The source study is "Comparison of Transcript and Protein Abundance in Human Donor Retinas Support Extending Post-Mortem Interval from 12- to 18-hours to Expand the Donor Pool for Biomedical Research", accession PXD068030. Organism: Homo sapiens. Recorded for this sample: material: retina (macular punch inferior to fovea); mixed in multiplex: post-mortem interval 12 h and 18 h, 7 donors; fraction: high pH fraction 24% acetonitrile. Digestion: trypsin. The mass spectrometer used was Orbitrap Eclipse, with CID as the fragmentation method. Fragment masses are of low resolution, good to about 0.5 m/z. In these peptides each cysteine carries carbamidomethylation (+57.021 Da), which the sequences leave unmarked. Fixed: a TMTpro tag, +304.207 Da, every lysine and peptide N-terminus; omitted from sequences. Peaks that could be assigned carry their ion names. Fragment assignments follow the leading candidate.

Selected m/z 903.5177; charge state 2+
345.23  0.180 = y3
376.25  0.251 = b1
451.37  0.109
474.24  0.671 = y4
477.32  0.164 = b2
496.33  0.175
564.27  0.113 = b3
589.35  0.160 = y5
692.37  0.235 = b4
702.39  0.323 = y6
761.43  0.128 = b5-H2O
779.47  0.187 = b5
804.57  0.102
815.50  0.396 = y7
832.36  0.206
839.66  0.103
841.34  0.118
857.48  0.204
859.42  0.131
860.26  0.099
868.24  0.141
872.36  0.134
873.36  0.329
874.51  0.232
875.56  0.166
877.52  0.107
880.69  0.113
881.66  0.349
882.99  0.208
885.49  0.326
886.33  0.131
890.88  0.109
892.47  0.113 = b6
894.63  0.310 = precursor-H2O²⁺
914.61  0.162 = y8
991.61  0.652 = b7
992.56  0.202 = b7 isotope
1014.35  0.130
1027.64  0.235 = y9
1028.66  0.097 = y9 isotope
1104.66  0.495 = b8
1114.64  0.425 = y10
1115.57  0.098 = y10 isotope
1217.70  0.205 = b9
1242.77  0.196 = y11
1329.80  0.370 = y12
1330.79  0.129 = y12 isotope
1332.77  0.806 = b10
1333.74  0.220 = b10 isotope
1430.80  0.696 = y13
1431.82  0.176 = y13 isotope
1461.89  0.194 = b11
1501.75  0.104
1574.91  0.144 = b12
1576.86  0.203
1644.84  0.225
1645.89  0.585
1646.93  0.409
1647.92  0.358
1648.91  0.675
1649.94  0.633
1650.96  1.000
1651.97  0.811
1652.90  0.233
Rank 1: ATSQSLVILDELGR - confident, 99%
PTMs: only the fixed ones; Calculated mass: 1805.0219 Da; Backbone bonds with an ion: 12 of 13; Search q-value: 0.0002; Protein match: DNA mismatch repair protein Msh3 (MSH3, P20585); Position in protein: 966-979; Order taken from the database: G13-R14